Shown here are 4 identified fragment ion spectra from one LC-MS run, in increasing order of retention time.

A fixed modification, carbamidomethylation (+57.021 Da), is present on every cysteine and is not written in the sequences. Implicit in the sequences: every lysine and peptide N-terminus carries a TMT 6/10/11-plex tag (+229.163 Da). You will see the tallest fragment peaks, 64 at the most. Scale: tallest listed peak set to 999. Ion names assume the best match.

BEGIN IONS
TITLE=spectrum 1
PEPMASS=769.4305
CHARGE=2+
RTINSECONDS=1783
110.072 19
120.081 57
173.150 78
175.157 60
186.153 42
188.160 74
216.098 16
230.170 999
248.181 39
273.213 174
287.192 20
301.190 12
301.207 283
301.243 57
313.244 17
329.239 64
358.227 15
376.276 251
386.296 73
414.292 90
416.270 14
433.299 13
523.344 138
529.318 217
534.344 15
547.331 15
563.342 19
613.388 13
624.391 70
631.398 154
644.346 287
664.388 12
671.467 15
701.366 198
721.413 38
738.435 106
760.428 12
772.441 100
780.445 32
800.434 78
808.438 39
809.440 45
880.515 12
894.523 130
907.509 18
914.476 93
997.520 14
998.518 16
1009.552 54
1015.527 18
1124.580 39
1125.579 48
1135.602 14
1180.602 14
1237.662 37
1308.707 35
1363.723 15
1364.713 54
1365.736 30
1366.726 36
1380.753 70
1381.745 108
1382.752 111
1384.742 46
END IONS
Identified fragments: 376.276 y1, 523.344 y2, 624.391 y3, 738.435 y4, 894.523 y6, 1009.552 y7, 1124.580 y8, 1237.662 y9, 301.207 b1, 414.292 b2, 529.318 b3, 644.346 b4, 701.366 b5, 800.434 b6, 914.476 b7, 1015.527 b8, 721.413 y4-NH3, 997.520 b8-H2O, 273.213 a1, 386.296 a2, 772.441 a6, 760.428 precursor-H2O²⁺, 216.098 internal NT, 120.081 imm(F), 230.170 cleaved tag, 998.518 b8-H2O 13C, 1125.579 y8 13C
Hits:
  AIDDGVNTFK (secure, 99%)
PTMs: only the fixed ones
Molecular formula: C63[13C]8H114N14[15N]2O21
Precursor mass error: -5.8 ppm
Cleavages seen: 9 of 9
Protein: T-complex protein 1 subunit theta isoform X1 (cct8, A0ACD6B7F7)
Protein positions: 391-400
Probably co-isolated: VSFTGSVPTGK [z=2] - 416.270 b2, 433.299 y2, 534.344 y3, 563.342 b3, 631.398 y4, 664.388 b4, 808.438 b6, 907.509 b7

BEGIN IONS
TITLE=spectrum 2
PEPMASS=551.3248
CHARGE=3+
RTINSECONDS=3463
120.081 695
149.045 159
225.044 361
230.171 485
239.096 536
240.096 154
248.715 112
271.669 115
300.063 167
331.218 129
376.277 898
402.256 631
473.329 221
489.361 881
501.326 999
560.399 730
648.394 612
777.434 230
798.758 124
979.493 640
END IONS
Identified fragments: 376.277 y1, 489.361 y2, 560.399 y3, 331.218 b1, 402.256 b2, 501.326 b3, 648.394 b4, 777.434 b5, 979.493 b7, 473.329 a3, 120.081 imm(F), 230.171 cleaved tag
Hits:
  TAVFESDIALK (secure, 99%)
PTMs: only the fixed ones
Molecular formula: C70[13C]8H128N14[15N]2O22
Precursor mass error: -4.4 ppm
Cleavages seen: 9 of 10
Protein: Complement component C9 (c9, B8A565)
Protein positions: 150-160

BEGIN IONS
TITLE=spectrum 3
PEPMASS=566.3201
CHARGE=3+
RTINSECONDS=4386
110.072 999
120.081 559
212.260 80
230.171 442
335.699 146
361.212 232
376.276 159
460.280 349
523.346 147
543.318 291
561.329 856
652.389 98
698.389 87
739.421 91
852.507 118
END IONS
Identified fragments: 376.276 y1, 523.346 y2, 652.389 y3, 739.421 y4, 852.507 y5, 361.212 b1, 460.280 b2, 561.329 b3, 698.389 b4, 543.318 b3-H2O, 110.072 imm(H), 120.081 imm(F), 230.171 cleaved tag
Hits:
  MVTHFISEFK (secure, 99%)
PTMs: only the fixed ones
Molecular formula: C74[13C]8H127N15[15N]2O19S
Precursor mass error: -2.3 ppm
Cleavages seen: 9 of 9
Protein: Heat shock cognate 71 kDa protein (hspa8b, F1R9V3)
Protein positions: 237-246

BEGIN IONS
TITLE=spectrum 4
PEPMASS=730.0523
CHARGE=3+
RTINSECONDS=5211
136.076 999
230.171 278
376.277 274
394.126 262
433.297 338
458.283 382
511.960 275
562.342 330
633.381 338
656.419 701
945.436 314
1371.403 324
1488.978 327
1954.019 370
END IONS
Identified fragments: 376.277 y1, 433.297 y2, 562.342 y3, 633.381 y4, 458.283 b2, 656.419 b4, 394.126 internal YDD, 136.076 imm(Y), 230.171 cleaved tag
Hits:
  LDVVTYYDDLEAEGK (probable, 90%)
PTMs: only the fixed ones
Molecular formula: C93[13C]8H156N18[15N]2O33
Precursor mass error: -0.1 ppm
Cleavages seen: 6 of 14
Protein: Myomesin-2 isoform X1 (myom2b, A0AC58H3X5)
Protein positions: 452-466

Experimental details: The biological source of the sample is Danio rerio. Conditions of this sample: material: testis; time: 21 days exposure. Proteins were digested with trypsin. The spectra were recorded on Q Exactive.